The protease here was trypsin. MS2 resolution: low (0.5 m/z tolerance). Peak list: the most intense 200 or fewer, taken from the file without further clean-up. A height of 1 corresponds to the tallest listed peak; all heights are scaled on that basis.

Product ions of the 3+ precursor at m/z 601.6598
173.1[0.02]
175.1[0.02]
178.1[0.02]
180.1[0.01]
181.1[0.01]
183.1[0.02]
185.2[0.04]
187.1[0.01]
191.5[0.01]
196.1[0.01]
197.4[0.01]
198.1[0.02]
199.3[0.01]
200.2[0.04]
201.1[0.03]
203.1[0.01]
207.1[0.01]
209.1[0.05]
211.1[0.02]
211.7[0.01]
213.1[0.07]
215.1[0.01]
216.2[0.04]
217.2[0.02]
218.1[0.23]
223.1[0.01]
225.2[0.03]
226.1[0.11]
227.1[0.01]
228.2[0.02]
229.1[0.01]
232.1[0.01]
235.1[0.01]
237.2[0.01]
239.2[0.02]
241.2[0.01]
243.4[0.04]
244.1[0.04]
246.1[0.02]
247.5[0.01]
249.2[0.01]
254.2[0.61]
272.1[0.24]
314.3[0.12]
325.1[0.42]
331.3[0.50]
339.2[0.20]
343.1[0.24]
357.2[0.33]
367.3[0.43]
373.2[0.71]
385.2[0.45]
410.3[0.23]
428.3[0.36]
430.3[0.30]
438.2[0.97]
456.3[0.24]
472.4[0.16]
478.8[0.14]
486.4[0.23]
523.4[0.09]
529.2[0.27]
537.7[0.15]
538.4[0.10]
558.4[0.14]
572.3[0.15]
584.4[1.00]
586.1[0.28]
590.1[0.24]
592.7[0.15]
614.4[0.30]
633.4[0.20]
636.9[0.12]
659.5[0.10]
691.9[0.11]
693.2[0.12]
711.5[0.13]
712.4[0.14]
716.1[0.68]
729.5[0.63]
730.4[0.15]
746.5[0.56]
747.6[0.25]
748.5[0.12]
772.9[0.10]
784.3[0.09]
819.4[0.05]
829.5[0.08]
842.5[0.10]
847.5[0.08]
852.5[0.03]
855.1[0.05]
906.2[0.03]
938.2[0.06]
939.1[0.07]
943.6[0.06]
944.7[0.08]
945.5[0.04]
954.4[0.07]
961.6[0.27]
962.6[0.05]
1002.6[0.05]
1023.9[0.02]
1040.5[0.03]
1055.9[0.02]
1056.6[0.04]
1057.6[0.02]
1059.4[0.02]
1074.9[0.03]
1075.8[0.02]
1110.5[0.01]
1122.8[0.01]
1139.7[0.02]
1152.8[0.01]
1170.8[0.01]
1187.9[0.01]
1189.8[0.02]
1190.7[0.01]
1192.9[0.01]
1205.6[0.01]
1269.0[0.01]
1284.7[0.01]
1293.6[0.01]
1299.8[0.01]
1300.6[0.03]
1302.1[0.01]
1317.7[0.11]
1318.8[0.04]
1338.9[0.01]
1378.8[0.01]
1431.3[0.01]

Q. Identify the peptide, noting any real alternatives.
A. {"YQVELLTNLDQLPTR": 0.99}

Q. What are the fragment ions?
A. y1 (175.1), y3 (373.2), y4 (486.4), y5 (614.4), y6 (729.5), y7 (842.5), y8^2 (478.8), y10^2 (586.1), b5 (633.4), b6 (746.5), b7 (847.5), b8 (961.6), b9^2 (537.7), b10 (1189.8), b11 (1317.7), b11^2 (659.5), b12^2 (716.1), y6-H2O (711.5), y6-NH3 (712.4), b8-H2O (943.6), b8-H2O^2 (472.4), b9-H2O (1056.6), y6 13C (730.4), b6 13C (747.6), b8 13C (962.6), b10 13C (1190.7), b11 13C (1318.8)